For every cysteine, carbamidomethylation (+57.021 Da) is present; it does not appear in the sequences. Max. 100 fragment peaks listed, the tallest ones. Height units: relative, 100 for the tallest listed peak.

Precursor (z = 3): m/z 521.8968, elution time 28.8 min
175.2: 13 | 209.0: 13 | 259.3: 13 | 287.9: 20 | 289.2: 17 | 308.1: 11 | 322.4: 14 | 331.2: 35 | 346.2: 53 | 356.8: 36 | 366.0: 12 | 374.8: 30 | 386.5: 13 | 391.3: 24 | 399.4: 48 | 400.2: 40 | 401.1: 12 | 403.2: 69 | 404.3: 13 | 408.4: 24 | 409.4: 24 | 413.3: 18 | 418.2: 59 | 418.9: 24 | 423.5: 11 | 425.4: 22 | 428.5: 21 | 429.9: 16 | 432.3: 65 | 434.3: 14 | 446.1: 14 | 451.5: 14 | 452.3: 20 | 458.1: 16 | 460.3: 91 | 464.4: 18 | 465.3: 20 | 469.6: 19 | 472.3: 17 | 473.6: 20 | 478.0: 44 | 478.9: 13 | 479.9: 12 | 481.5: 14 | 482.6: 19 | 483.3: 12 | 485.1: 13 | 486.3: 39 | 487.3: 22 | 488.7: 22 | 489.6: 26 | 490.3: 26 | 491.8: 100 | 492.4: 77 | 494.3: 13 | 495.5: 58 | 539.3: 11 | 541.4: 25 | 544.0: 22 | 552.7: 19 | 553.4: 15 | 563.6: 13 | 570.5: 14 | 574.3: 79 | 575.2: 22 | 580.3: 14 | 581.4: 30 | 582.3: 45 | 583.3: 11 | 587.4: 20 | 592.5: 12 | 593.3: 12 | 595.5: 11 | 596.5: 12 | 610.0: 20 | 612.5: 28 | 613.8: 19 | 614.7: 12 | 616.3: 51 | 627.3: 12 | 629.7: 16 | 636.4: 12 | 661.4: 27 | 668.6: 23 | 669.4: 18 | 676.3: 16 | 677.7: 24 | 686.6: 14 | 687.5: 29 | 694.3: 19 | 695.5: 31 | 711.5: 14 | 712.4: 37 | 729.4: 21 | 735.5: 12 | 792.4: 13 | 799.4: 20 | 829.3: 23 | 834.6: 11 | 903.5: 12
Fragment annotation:
| m/z | ion |
|---|---|
| 175.2 | y1 |
| 287.9 | y8^2 |
| 289.2 | y3 |
| 331.2 | y9^2 |
| 346.2 | y4 |
| 403.2 | y5 |
| 404.3 | y5 iso1 |
| 418.2 | y11^2 |
| 452.3 | b8^2 |
| 460.3 | y6 |
| 491.8 | y12^2 |
| 570.5 | y13^2 |
| 574.3 | y8 |
| 575.2 | y8 iso1 |
| 581.4 | b12^2 |
| 582.3 | b5 |
| 583.3 | b5 iso1 |
| 610.0 | b13^2 |
| 613.8 | y14^2 |
| 661.4 | y9 |
| 695.5 | y15^2 or b16^2 |
| 712.4 | b6-NH3 |
| 729.4 | b6 |
| 903.5 | b8 |
Candidate: SSYSR[Deamidated]FSSSGGGGGGGR
ID confidence: 90%
Molecular formula: C62H94N22O26
Theoretical neutral mass: 1562.6710 Da
Mass error: -1.5 ppm
Cleavages seen: 11 of 16
Protein's organism: Homo sapiens
Neutral mass: 1562.669 Da
Order taken from the database: S1-Y3

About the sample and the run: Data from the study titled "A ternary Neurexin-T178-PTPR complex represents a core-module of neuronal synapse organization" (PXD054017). The study's record names Mus musculus and Rattus norvegicus. Experimental condition: material: brain membrane fraction; treatment: affinity purification with anti-XKR6; method: Orbitrap Elite, CID top10. Proteolysis was carried out with trypsin. Fragment masses are of low resolution, good to about 0.5 m/z.